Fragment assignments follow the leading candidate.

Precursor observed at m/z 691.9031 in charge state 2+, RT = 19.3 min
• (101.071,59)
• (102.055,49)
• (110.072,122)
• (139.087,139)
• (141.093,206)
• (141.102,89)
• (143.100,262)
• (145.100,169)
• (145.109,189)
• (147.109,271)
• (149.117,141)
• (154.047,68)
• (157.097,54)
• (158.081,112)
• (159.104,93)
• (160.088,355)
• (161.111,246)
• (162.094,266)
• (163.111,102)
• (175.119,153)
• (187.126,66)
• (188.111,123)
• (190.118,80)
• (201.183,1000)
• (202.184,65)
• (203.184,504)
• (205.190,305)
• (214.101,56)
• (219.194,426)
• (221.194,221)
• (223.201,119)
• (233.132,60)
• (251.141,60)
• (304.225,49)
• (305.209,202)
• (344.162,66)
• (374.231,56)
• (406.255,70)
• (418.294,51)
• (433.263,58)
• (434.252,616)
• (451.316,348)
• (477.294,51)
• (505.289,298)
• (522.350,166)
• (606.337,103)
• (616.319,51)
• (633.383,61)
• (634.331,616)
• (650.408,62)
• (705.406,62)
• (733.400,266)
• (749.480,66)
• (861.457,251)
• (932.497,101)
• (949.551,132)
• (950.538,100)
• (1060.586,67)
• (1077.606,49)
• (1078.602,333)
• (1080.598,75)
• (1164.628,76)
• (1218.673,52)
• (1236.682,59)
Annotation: 101.071 (Q immonium) | 102.055 (E immonium) | 305.209 (tag ion) | 406.255 (a1) | 434.252 (b1) | 451.316 (y1) | 477.294 (a2) | 505.289 (b2) | 522.350 (y2) | 606.337 (a3) | 616.319 (b3-H2O) | 633.383 (y3-NH3) | 634.331 (b3) | 650.408 (y3) | 705.406 (a4) | 733.400 (b4) | 749.480 (y4) | 861.457 (b5) | 932.497 (b6) | 949.551 (y6)
Hits:
  [+304.2054]-EAEVQAK[+304.2054] (confidence 0.99)
Molecular formula: C46[13C]14H103N15[15N]2O19 | Mass error: -8.0 ppm | Protein: Adapter SH3BGRL (SH3BGRL, O75368) | Protein positions: 105-111 | Organism: Homo sapiens | Measured neutral mass: 1381.792 Da | Order not fixed by the main ion series: none

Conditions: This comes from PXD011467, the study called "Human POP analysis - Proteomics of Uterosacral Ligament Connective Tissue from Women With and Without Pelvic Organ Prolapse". The sample derives from Homo sapiens. Sample details: material: uterosacral ligament connective tissue. The enzyme used for digestion was trypsin. What were the spectra measured on? Q Exactive.